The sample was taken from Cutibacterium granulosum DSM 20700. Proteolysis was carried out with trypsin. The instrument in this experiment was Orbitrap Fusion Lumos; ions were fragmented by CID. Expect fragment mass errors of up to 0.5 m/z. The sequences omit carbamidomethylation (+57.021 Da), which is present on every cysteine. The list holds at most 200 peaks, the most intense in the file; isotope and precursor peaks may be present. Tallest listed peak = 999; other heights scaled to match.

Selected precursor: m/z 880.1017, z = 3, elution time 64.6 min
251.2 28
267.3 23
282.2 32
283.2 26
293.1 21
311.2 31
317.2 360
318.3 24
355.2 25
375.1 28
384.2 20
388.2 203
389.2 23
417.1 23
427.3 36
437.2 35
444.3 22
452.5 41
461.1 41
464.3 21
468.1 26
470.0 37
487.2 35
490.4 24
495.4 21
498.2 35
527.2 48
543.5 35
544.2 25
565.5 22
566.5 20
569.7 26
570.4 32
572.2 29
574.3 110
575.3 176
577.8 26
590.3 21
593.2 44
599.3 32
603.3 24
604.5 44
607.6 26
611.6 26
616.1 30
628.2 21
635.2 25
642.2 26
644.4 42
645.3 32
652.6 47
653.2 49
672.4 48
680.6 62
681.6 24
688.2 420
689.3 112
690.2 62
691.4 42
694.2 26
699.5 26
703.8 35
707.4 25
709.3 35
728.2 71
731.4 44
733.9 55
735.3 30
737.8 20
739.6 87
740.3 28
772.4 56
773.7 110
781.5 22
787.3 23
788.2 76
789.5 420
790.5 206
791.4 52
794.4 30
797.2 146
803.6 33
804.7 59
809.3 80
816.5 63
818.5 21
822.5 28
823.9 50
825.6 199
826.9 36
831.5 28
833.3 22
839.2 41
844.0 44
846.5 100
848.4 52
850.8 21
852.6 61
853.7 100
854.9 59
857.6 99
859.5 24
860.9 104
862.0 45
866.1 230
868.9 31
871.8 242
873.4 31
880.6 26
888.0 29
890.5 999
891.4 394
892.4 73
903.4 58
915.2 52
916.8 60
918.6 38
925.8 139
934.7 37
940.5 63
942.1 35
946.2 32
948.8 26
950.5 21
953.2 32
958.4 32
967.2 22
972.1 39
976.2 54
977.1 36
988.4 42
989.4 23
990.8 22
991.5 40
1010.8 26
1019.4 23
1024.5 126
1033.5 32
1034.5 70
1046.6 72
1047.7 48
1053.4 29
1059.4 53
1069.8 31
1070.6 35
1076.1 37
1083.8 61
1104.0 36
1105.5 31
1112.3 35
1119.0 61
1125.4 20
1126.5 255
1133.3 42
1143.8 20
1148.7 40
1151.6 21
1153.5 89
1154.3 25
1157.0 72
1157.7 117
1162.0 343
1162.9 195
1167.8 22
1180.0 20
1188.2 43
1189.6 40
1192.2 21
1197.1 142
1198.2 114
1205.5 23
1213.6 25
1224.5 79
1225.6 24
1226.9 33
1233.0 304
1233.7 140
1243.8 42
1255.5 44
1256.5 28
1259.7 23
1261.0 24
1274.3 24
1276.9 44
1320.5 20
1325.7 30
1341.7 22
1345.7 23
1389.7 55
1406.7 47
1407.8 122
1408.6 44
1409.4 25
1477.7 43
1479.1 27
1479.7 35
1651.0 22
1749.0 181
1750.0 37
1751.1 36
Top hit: NVLYTVIHESSYADGVTTNWAAAR, high, 99%
Modified residues: none | Calculated mass: 2637.2823 Da | Precursor mass error: +0.4 ppm | Intensity explained: 44% | Cleavages seen: 18 of 23 | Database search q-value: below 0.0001 | Precursor neutral mass: 2637.283 Da | Order not fixed by the main ion series: N1-V2, L3-Y4, T5-I7
Peak assignments: y3 at 317.2, y4 at 388.2, y5 at 574.3, y6 at 688.2, y7 at 789.5, y8 at 890.5, y10 at 1046.6, y22+++ at 809.3, b4 at 490.4, b7 at 803.6, b8 at 940.5, b9 at 1069.8, b11 at 1243.8, b12 at 1406.7, b13 at 1477.7, b13++ at 739.6, b14++ at 797.2, b15++ at 825.6, b16 at 1749.0, b17++ at 925.8, b20++ at 1126.5, b21++ at 1162.0, b22++ at 1197.1, b23++ at 1233.0, b16-H2O++ at 866.1, y4 isotope at 389.2, y6 isotope at 689.3, y7 isotope at 790.5, y8 isotope at 891.4, y10 isotope at 1047.7, b16 isotope at 1750.0